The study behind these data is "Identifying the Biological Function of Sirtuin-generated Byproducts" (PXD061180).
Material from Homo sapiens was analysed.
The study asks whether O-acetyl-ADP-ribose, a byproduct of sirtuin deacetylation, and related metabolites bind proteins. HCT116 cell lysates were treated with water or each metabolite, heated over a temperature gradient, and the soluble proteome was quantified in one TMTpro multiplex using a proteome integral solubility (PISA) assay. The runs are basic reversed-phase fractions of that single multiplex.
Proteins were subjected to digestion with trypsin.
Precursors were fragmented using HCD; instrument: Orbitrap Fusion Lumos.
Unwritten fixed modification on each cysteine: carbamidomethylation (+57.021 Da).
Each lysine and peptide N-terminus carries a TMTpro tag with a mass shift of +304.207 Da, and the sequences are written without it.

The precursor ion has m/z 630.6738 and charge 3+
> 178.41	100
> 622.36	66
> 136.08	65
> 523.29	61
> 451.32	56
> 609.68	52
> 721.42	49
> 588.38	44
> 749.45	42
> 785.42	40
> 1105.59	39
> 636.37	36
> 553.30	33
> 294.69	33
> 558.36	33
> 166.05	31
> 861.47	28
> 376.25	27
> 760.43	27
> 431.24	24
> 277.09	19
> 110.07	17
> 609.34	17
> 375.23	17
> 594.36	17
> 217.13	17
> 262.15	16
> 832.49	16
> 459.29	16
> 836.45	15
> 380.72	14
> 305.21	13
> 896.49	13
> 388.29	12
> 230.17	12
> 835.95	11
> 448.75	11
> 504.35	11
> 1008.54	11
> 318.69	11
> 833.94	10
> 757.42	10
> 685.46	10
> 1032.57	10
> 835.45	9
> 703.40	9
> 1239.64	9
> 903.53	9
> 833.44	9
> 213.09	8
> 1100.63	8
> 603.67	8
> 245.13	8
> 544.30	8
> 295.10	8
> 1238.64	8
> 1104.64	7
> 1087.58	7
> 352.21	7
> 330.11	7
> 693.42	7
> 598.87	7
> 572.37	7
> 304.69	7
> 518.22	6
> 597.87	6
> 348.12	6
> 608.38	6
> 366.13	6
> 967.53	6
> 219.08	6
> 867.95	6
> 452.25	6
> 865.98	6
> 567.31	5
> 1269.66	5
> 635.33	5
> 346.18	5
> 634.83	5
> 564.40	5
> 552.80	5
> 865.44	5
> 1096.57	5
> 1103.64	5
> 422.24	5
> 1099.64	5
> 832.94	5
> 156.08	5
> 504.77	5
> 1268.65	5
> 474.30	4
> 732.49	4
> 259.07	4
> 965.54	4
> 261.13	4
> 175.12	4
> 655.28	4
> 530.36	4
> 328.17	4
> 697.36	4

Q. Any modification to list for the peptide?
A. Affirmative: oxidation on M2.

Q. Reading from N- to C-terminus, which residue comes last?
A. Lysine [K].

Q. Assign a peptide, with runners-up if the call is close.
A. AM[Oxidation]VYPFTGDHK
Match confidence: very high
Also possible: none close

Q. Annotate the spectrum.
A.
| m/z | ion |
|---|---|
| 451.32 | y(1) |
| 588.38 | y(2) |
| 294.69 | y(2)(2+) |
| 703.40 | y(3) |
| 352.21 | y(3)(2+) |
| 760.43 | y(4) |
| 380.72 | y(4)(2+) |
| 861.47 | y(5) |
| 431.24 | y(5)(2+) |
| 1008.54 | y(6) |
| 504.77 | y(6)(2+) |
| 1105.59 | y(7) |
| 553.30 | y(7)(2+) |
| 1268.65 | y(8) |
| 634.83 | y(8)(2+) |
| 376.25 | b(1) |
| 523.29 | b(2) |
| 622.36 | b(3) |
| 785.42 | b(4) |
| 422.24 | y(5)-H2O(2+) |
| 1087.58 | y(7)-H2O |
| 544.30 | y(7)-H2O(2+) |
| 459.29 | b(2)-CH4SO |
| 558.36 | b(3)-CH4SO |
| 721.42 | b(4)-CH4SO |
| 965.54 | b(6)-CH4SO |
| 1238.64 | b(9)-CH4SO |
| 594.36 | a(3) |
| 757.42 | a(4) |
| 609.34 | p-CH4SO(3+) |
| 217.13 | PF-CO internal |
| 245.13 | PF internal |
| 328.17 | PFT-H2O internal |
| 346.18 | PFT internal |
| 518.22 | PFTGD internal |
| 655.28 | PFTGDH internal |
| 110.07 | Imm-H |
| 136.08 | Imm-Y |
| 305.21 | tag ion |
| 635.33 | y(8)(2+)+i |
| 1239.64 | b(9)-CH4SO+i |
| 1269.66 | y(8)+i |

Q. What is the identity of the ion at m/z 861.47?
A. m/z 861.47 = y(5); the last 5 residues (TGDHK), charge 1+.

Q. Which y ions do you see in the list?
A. y1, y2, y3, y4, y5, y6, y7 and y8.

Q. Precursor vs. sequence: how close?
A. By calculation the m/z is 630.6740, which means an error of -0.4 ppm.

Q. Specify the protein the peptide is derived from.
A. ATP-citrate synthase (ACLY, P53396), residues 528 to 538.